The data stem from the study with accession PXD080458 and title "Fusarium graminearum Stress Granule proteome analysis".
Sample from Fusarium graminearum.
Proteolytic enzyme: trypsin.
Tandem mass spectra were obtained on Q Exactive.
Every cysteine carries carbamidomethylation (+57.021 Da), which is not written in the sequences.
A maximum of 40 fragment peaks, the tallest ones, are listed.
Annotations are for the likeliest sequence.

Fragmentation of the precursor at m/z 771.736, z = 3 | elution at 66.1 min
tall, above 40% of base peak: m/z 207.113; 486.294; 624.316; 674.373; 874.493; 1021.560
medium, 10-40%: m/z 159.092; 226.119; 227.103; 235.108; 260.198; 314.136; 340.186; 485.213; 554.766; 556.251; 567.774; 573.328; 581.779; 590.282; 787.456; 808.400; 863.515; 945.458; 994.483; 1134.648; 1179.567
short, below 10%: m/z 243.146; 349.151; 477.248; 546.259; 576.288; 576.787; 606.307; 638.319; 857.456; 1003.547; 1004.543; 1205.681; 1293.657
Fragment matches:
y2 +LK: 260.198
y4 +PE: 486.294
y5 +S: 573.328
y6 +T: 674.373
y7 +L: 787.456
y8 +S: 874.493
y9 +F: 1021.560
y10 +L: 1134.648
y11 +A: 1205.681
b2 +YA: 235.108
b3 +N: 349.151
b4 +K: 477.248
b5 +F: 624.316
b7 +PS: 808.400
b8 +W: 994.483
b9^2 +N: 554.766
b10 +A: 1179.567
b10^2: 590.282
y8-NH3: 857.456
y9-H2O: 1003.547
y9-NH3: 1004.543
b5-H2O: 606.307
b9-NH3^2: 546.259
b11-NH3^2: 638.319
a2: 207.113
int PE: 227.103
int NK: 243.146
int SPE: 314.136
int PEL: 340.186
int PSWN: 485.213
int PSWNA: 556.251
imm W: 159.092
Matches:
1. YANKFPSWNALFSLTSPELK, 99%
Modifications: none | Matched intensity: 91% | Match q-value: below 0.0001 | Neutral mass: 2312.186 Da